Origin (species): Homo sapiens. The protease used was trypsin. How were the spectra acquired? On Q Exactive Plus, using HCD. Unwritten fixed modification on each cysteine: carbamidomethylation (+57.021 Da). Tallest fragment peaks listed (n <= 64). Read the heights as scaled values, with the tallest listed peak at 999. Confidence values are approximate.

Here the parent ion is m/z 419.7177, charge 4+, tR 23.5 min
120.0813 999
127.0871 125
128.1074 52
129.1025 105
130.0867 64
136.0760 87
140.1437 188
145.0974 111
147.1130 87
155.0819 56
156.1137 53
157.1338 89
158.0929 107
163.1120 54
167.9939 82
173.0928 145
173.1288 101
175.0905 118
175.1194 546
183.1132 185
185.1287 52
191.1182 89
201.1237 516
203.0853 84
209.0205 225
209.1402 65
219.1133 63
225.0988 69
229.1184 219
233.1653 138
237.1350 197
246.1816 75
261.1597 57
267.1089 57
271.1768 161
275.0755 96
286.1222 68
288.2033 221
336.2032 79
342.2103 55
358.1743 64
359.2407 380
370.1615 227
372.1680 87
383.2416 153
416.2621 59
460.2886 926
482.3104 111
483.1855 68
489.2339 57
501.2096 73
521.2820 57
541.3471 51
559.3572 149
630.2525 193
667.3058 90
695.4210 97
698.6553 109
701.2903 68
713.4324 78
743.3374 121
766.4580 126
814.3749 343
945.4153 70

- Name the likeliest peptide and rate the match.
  FSHEEIAMATVTALR (99%)

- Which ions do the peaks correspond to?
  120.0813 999 immonium F
127.0871 125 unknown
128.1074 52 unknown
129.1025 105 unknown
130.0867 64 unknown
136.0760 87 unknown
140.1437 188 unknown
145.0974 111 internal AT-28
147.1130 87 unknown
155.0819 56 internal AT-18
156.1137 53 unknown
157.1338 89 internal IA-28
158.0929 107 y1-17
163.1120 54 unknown
167.9939 82 unknown
173.0928 145 internal AT
173.1288 101 internal TV-28
175.0905 118 internal AM-28
175.1194 546 y1
183.1132 185 internal TV-18
185.1287 52 internal IA
191.1182 89 unknown
201.1237 516 internal TV
203.0853 84 internal AM
209.0205 225 unknown
209.1402 65 unknown
219.1133 63 unknown
225.0988 69 internal SH
229.1184 219 unknown
233.1653 138 unknown
237.1350 197 unknown
246.1816 75 unknown
261.1597 57 unknown
267.1089 57 internal HE
271.1768 161 y2-17
275.0755 96 unknown
286.1222 68 unknown
288.2033 221 y2
336.2032 79 unknown
342.2103 55 y3-17
358.1743 64 unknown
359.2407 380 y3
370.1615 227 unknown
372.1680 87 b3
383.2416 153 unknown
416.2621 59 unknown
460.2886 926 y4
482.3104 111 unknown
483.1855 68 internal SHEE
489.2339 57 unknown
501.2096 73 b4
521.2820 57 unknown
541.3471 51 y5-18
559.3572 149 y5
630.2525 193 b5
667.3058 90 unknown
695.4210 97 unknown
698.6553 109 unknown
701.2903 68 unknown
713.4324 78 y7-18
743.3374 121 b6
766.4580 126 unknown
814.3749 343 b7
945.4153 70 b8
Further peaks fit a co-eluting peptide: LDLFANVVHVK/3 at m/z 418.91, with y1 147.1130, b2 229.1184, y2 246.1816, y3 383.2416, y4 482.3104, y6 695.4210, y7 766.4580